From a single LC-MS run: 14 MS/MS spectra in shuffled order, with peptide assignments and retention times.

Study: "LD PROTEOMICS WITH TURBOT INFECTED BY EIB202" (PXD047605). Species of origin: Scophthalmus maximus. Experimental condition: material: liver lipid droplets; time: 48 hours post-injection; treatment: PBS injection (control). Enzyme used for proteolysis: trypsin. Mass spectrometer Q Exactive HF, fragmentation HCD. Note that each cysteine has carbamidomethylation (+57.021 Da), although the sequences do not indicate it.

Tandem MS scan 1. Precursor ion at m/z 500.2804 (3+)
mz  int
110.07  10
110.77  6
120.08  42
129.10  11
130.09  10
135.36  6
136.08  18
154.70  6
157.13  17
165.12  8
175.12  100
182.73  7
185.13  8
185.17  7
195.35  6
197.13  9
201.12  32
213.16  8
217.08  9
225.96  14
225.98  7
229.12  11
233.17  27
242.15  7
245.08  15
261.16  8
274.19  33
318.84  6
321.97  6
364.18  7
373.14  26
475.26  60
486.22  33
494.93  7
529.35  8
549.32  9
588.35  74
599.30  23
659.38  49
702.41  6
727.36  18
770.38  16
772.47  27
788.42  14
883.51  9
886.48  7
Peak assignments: 157.13 [int. LA-CO]; 175.12 [y1]; 185.13 [int. LA]; 201.12 [int. IS]; 217.08 [a2]; 242.15 [int. QL]; 245.08 [b2]; 274.19 [y2]; 373.14 [b3]; 475.26 [y4]; 486.22 [b4]; 588.35 [y5]; 599.30 [b5]; 659.38 [y6]; 727.36 [b6]; 772.47 [y7]; 883.51 [y8-NH3]
Best candidate: DEQLIQLAISNVR
Probability correct: 0.99
RT: 63.9 min

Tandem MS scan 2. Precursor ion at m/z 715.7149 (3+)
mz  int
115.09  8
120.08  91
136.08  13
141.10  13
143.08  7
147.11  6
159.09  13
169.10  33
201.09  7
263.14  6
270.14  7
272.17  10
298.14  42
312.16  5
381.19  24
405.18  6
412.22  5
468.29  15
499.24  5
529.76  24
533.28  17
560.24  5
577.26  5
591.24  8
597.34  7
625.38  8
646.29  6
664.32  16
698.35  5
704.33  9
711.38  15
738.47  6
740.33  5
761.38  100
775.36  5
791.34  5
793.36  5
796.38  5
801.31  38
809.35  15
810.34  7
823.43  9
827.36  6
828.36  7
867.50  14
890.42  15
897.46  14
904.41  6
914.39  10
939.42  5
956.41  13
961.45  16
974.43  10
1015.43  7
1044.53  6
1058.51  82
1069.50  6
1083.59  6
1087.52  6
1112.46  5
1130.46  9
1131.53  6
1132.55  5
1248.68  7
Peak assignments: 120.08 [F immonium]; 159.09 [W immonium]; 272.17 [y2]; 381.19 [b3-H2O]; 468.29 [y4]; 597.34 [y5]; 625.38 [b5]; 704.33 [y11^2]; 711.38 [y6]; 738.47 [b6]; 867.50 [b7]; 897.46 [y7]; 1044.53 [y8]; 1083.59 [b9-H2O]; 1248.68 [b10]
Best candidate: RNQLLLEFSFWNEPVPR
Probability correct: 0.99
Probably mixed in: AAFDDAIAELDTLSEDCYK (3+), giving 143.08 [b2]; 147.11 [y1]; 405.18 [b4]; 591.24 [b6]; 775.36 [b8]; 801.31 [y6]; 904.41 [b9]; 914.39 [y7]; 1130.46 [y9]
RT: 73.0 min

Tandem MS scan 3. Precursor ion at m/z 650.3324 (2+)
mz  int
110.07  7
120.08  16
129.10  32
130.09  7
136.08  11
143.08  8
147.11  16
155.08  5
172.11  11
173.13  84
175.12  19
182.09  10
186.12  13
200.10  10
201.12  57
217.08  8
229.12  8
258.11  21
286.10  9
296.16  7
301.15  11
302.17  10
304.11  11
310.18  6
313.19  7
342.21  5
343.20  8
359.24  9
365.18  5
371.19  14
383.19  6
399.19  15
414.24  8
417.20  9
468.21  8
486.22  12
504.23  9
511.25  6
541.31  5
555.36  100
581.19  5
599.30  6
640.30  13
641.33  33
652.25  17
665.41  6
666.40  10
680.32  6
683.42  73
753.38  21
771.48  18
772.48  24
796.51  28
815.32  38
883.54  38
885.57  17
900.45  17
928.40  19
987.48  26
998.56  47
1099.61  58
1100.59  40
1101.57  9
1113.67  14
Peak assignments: 120.08 [F immonium]; 129.10 [y1-H2O]; 130.09 [y1-NH3]; 136.08 [Y immonium]; 147.11 [y1]; 172.11 [a2]; 182.09 [b2-H2O]; 200.10 [b2]; 296.16 [b3-NH3]; 310.18 [y2]; 313.19 [b3]; 383.19 [b4-NH3]; 511.25 [y4]; 640.30 [y5]; 641.33 [precursor-H2O^2]; 753.38 [y6]; 900.45 [y7]; 987.48 [y8]
Best candidate: QALSFLENSYK
Probability correct: 0.99
RT: 42.1 min

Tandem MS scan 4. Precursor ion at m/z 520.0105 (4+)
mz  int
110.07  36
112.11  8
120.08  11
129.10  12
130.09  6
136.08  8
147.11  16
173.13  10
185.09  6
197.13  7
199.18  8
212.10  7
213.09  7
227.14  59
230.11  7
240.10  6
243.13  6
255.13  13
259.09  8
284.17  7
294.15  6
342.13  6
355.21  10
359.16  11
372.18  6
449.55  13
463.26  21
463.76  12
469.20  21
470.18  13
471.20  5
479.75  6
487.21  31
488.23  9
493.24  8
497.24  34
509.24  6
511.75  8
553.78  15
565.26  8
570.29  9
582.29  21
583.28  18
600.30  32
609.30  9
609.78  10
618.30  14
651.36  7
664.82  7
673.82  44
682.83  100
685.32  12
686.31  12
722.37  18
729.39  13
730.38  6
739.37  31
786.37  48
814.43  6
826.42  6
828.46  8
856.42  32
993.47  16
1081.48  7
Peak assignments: 110.07 [H immonium]; 129.10 [y1-H2O]; 130.09 [y1-NH3]; 147.11 [y1]; 212.10 [b2-H2O]; 213.09 [b2-NH3]; 230.11 [b2]; 243.13 [int. IE]; 259.09 [int. EE]; 284.17 [y2]; 342.13 [b3-NH3]; 355.21 [y3]; 359.16 [b3]; 372.18 [int. IEE]; 469.20 [b4-H2O]; 487.21 [b4]; 493.24 [y13^3]; 497.24 [y9^2]; 509.24 [int. EEIH]; 553.78 [y10^2]; 582.29 [b5-H2O]; 583.28 [b5-NH3]; 600.30 [b5]; 609.30 [y11-H2O^2]; 618.30 [y11^2]; 673.82 [y12-H2O^2]; 682.83 [y12^2]; 686.31 [y6]; 739.37 [y13^2]; 856.42 [y8]; 993.47 [y9]
Best candidate: QTEQLIEEIHGLTDDAHK
Probability correct: 0.99
RT: 43.4 min

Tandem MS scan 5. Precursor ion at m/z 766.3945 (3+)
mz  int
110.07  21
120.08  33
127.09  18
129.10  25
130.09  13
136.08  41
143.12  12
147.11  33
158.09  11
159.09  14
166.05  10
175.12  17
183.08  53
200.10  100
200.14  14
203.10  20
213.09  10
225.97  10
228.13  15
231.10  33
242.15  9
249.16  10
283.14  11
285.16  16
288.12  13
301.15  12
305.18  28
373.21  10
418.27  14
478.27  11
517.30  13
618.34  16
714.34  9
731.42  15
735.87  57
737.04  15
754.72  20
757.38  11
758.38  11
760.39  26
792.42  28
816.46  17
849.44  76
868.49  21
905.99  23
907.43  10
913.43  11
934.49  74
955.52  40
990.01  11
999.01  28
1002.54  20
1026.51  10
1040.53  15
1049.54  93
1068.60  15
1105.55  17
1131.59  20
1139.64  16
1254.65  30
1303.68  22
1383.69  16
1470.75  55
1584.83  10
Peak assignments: 110.07 [H immonium]; 129.10 [y1-H2O]; 130.09 [y1-NH3]; 147.11 [y1]; 183.08 [b2-NH3]; 200.10 [b2]; 200.14 [int. IN-CO]; 228.13 [int. IN]; 283.14 [b3-H2O]; 285.16 [int. GIN]; 288.12 [int. TEG]; 301.15 [b3]; 305.18 [y3]; 418.27 [y4]; 478.27 [y9^2]; 618.34 [y6]; 714.34 [b7]; 731.42 [y7]; 735.87 [y14^2]; 760.39 [precursor-H2O^3]; 792.42 [y15^2]; 849.44 [y16^2]; 868.49 [y8]; 905.99 [y17^2]; 934.49 [y18^2]; 955.52 [y9]; 990.01 [y19-H2O^2]; 999.01 [y19^2]; 1040.53 [y20-H2O^2]; 1049.54 [y20^2]; 1068.60 [y10]; 1139.64 [y11]; 1254.65 [y12]; 1383.69 [y13]; 1470.75 [y14]
Best candidate: AQTEGINISEDALSHLAEIGTK
Probability correct: 0.99
Probably mixed in: TETAEWWLQEIK (2+), giving 231.10 [b2]; 517.30 [y4]; 816.46 [y6]; 1002.54 [y7]; 1131.59 [y8]
RT: 61.4 min

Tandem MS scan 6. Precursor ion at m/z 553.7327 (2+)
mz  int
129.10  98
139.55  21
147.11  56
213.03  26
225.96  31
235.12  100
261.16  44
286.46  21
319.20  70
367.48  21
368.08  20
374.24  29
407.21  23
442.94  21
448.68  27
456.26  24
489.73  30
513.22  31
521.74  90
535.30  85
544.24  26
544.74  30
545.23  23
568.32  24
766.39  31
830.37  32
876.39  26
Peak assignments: 129.10 [y1-H2O]; 147.11 [y1]; 261.16 [y2]; 374.24 [y3]; 521.74 [precursor-CH4SO^2]; 545.23 [precursor-NH3^2]; 568.32 [y5]; 766.39 [y7-CH4SO]
Best candidate: M(ox)EM(ox)DGHLNK
Probability correct: 0.99
RT: 3.8 min

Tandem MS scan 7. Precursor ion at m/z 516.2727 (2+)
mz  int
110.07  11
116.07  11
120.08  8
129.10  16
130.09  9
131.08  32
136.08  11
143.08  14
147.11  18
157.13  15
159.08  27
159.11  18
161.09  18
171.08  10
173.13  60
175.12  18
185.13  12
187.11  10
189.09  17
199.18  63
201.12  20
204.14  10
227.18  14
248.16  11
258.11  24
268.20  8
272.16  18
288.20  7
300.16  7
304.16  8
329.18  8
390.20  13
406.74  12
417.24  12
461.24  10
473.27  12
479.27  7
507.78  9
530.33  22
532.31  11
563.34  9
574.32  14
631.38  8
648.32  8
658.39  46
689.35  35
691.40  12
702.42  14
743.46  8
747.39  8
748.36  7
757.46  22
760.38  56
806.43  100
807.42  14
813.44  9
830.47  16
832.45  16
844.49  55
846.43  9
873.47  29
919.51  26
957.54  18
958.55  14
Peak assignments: 129.10 [y1-H2O]; 130.09 [y1-NH3]; 131.08 [a2]; 147.11 [y1]; 159.08 [b2]; 187.11 [y2-NH3]; 204.14 [y2]; 258.11 [int. AGE]; 272.16 [b3]; 300.16 [int. LAD]; 390.20 [y4]; 461.24 [y5]; 574.32 [y6]; 689.35 [y7]; 760.38 [y8]; 873.47 [y9]
Best candidate: SALADLAGEGK
Probability correct: 0.99
Probably mixed in: LLDQTTLTK (2+), giving 227.18 [b2]; 248.16 [y2]; 563.34 [y5]; 691.40 [y6]; 806.43 [y7]; 919.51 [y8]
RT: 21.8 min

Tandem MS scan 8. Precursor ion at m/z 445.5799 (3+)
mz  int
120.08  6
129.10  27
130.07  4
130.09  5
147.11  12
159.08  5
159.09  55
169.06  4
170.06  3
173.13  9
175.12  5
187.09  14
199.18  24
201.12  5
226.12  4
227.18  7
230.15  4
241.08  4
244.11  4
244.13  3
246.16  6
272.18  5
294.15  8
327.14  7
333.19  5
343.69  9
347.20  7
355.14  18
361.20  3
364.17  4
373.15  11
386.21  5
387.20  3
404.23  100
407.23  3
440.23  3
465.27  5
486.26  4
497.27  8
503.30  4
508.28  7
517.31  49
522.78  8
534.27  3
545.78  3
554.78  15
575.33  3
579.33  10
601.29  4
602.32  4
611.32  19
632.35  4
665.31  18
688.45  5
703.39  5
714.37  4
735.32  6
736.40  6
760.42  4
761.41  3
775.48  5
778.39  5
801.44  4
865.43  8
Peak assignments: 129.10 [y1-H2O]; 130.09 [y1-NH3]; 147.11 [y1]; 199.18 [a2]; 227.18 [b2]; 230.15 [y2-CH4SO]; 294.15 [y2]; 407.23 [y3]; 465.27 [y8-CH4SO^2]; 486.26 [int. LDKE]; 497.27 [y8^2]; 508.28 [y4]; 522.78 [y9-CH4SO^2]; 545.78 [y9-H2O^2]; 554.78 [y9^2]; 579.33 [y10-CH4SO^2]; 602.32 [y10-H2O^2]; 611.32 [y10^2]; 714.37 [b6]; 736.40 [y6]; 865.43 [y7]
Best candidate: ILDKEDLTIM(ox)K
Probability correct: 0.99
Probably mixed in: ILMAVCGK (2+), giving 364.17 [y3]; 534.27 [y5]; 665.31 [y6]; 778.39 [y7]
RT: 21.6 min

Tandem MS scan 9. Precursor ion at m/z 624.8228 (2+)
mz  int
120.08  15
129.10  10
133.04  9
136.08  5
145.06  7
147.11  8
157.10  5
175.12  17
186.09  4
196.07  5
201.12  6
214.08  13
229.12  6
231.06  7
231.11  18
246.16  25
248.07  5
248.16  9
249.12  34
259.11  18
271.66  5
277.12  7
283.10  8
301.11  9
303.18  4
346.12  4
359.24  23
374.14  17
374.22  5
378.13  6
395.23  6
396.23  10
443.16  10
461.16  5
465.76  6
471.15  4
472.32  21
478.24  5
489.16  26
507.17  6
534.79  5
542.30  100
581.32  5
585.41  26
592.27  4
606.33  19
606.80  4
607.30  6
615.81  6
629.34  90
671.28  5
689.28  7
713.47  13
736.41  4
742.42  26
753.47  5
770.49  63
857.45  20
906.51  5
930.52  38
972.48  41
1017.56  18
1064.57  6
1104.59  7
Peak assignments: 133.04 [C(cam) immonium]; 145.06 [b2]; 175.12 [y1]; 214.08 [b3-H2O]; 246.16 [y2]; 301.11 [b4-H2O]; 359.24 [y3]; 465.76 [y8^2]; 472.32 [y4]; 585.41 [y5]; 615.81 [precursor-H2O^2]; 713.47 [y6]; 753.47 [y7-NH3]; 770.49 [y7]; 930.52 [y8]; 1017.56 [y9]; 1104.59 [y10]
Best candidate: GSSSCGQLLIAR
Probability correct: 0.99
Probably mixed in: EFDDLSPAAQR (2+), giving 277.12 [b2]; 303.18 [y2]; 374.22 [y3]; 542.30 [y5]; 629.34 [y6]; 742.42 [y7]; 857.45 [y8]; 972.48 [y9]
RT: 22.2 min

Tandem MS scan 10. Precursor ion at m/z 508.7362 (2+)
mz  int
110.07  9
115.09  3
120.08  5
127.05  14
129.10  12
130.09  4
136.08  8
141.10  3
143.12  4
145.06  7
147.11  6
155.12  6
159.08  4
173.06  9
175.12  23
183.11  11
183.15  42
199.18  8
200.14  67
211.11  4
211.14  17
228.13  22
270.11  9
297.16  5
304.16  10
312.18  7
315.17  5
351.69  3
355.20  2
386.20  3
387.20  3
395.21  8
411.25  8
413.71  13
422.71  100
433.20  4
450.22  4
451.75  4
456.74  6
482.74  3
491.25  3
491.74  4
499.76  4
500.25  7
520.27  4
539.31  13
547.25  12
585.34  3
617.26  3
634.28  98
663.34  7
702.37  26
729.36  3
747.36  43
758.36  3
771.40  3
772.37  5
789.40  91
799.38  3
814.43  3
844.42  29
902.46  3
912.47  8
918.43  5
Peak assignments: 145.06 [a2]; 173.06 [b2]; 175.12 [y1]; 183.15 [int. PL-CO]; 211.14 [int. PL]; 270.11 [b3]; 297.16 [int. LSN-H2O]; 304.16 [y2]; 315.17 [int. LSN]; 413.71 [y7-H2O^2]; 422.71 [y7^2]; 433.20 [y3]; 547.25 [y4]; 617.26 [y5-NH3]; 634.28 [y5]; 729.36 [y6-H2O]; 747.36 [y6]; 844.42 [y7]
Best candidate: GDPLSNEER
Probability correct: 0.99
RT: 7.6 min

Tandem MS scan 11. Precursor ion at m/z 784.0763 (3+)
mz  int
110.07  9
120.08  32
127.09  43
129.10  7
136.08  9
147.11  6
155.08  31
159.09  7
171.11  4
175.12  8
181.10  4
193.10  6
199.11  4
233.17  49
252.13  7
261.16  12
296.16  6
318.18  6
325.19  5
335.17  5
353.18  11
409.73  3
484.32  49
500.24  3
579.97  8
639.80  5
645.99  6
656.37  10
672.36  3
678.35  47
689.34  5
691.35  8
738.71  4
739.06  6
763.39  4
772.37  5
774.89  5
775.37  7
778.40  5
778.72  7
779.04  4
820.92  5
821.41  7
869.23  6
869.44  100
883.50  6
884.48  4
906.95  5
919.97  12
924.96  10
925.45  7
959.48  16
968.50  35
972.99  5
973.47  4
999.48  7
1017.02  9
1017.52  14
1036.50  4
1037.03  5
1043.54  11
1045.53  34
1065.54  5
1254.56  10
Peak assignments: 110.07 [H immonium]; 120.08 [F immonium]; 127.09 [int. GP-CO]; 136.08 [Y immonium]; 155.08 [int. GP]; 171.11 [int. IG]; 175.12 [y1]; 181.10 [int. PT-H2O]; 199.11 [int. PT]; 233.17 [a2]; 252.13 [int. GPP]; 261.16 [b2]; 296.16 [int. PPT]; 318.18 [b3]; 353.18 [int. GPPT]; 484.32 [y4]; 656.37 [y6]; 678.35 [y18^3]; 763.39 [y13-H2O^2]; 778.40 [precursor-NH3^3]; 820.92 [y14^2]; 869.44 [y15^2]; 883.50 [y8]; 919.97 [y16^2]; 959.48 [y17-H2O^2]; 968.50 [y17^2]; 973.47 [b18-H2O^2]; 1017.02 [y18^2]; 1017.52 [y18^2 13C]; 1037.03 [y19-NH3^2]; 1043.54 [y9]; 1045.53 [y19^2]
Best candidate: FIGPPTPPYSHICQVGDPVLR
Probability correct: 0.99
RT: 52.9 min

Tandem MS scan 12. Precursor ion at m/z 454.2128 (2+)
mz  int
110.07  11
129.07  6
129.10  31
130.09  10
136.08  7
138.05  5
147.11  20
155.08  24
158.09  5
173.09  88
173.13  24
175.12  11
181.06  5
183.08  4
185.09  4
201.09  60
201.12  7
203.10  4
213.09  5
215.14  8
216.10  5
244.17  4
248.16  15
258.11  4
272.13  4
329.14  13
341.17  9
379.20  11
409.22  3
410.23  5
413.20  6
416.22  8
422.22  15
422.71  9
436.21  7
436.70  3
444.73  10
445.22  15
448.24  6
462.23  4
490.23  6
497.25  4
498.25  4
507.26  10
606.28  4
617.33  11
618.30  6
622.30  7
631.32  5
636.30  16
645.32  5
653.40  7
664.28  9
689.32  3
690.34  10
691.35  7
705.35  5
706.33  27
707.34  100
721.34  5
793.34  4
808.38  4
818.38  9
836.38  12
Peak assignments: 129.10 [y1-H2O]; 130.09 [y1-NH3]; 147.11 [y1]; 173.09 [a2]; 183.08 [b2-H2O]; 201.09 [b2]; 248.16 [y2]; 258.11 [int. EQ]; 272.13 [b3]; 329.14 [int. AEQ]; 379.20 [y3]; 490.23 [y4-NH3]; 507.26 [y4]; 636.30 [y5]; 707.34 [y6]; 818.38 [y7-H2O]; 836.38 [y7]
Best candidate: AEAEQMTK
Probability correct: 0.99
RT: 5.4 min

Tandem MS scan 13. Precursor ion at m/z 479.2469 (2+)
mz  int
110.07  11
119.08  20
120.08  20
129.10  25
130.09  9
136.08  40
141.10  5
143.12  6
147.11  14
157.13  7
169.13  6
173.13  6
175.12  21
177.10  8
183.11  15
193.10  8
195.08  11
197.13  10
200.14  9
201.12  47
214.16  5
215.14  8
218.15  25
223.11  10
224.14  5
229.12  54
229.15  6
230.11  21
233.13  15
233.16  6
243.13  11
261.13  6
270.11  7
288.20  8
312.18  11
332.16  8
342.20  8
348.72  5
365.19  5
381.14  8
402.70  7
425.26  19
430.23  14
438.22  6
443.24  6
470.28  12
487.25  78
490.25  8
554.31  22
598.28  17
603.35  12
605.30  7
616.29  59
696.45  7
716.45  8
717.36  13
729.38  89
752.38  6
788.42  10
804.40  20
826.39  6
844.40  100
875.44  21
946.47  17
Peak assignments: 129.10 [y1-H2O]; 130.09 [y1-NH3]; 147.11 [y1]; 200.14 [y2-H2O]; 201.12 [a2]; 215.14 [int. IE-CO]; 218.15 [y2]; 229.12 [b2]; 243.13 [int. IE]; 270.11 [int. GPD]; 342.20 [b3]; 365.19 [y7^2]; 430.23 [y4]; 487.25 [y5]; 598.28 [y6-H2O]; 616.29 [y6]; 729.38 [y7]; 826.39 [y8-H2O]; 844.40 [y8]
Best candidate: IDIEGPDAK
Probability correct: 0.99
Probably mixed in: TQM(ox)LAASYELHR (3+), giving 175.12 [y1]; 230.11 [b2]; 312.18 [y2]; 425.26 [y3]; 554.31 [y4]; 804.40 [y6]; 875.44 [y7]; 946.47 [y8]
RT: 15.5 min

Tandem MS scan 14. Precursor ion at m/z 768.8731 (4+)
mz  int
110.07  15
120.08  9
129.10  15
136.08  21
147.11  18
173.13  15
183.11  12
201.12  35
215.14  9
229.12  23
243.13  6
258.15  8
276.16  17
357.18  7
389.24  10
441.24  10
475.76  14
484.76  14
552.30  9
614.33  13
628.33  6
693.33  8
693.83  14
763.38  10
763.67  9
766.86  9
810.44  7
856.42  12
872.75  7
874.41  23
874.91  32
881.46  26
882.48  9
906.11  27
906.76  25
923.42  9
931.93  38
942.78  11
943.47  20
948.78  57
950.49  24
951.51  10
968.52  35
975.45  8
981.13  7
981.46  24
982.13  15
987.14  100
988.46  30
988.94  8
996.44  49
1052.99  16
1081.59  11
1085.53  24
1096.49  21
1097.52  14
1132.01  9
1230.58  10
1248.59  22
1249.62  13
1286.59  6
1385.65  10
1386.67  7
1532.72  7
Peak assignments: 110.07 [H immonium]; 120.08 [F immonium]; 129.10 [y1-H2O]; 136.08 [Y immonium]; 147.11 [y1]; 201.12 [a2]; 215.14 [int. LE-CO]; 229.12 [b2]; 243.13 [int. LE]; 258.15 [y2-H2O]; 276.16 [y2]; 357.18 [b3]; 389.24 [y3]; 441.24 [b8^2]; 475.76 [b9-H2O^2]; 484.76 [b9^2]; 552.30 [y4]; 614.33 [b5]; 693.33 [y11^2]; 693.83 [y11^2 13C]; 766.86 [y12^2]; 810.44 [b7]; 874.41 [y14^2]; 874.91 [y14^2 13C]; 906.11 [y23^3]; 923.42 [y15-NH3^2]; 931.93 [y15^2]; 948.78 [y24^3]; 950.49 [b9-H2O]; 968.52 [b9]; 987.14 [y25^3]; 996.44 [y16^2]; 1052.99 [y17^2]; 1081.59 [b10]; 1085.53 [y9]; 1096.49 [y18^2]; 1132.01 [y19^2]; 1230.58 [y10-H2O]; 1248.59 [y10]; 1385.65 [y11]; 1532.72 [y12]
Best candidate: IDQTRPVASLEDSQFHYGFNSQYLEK
Probability correct: 0.99
RT: 46.3 min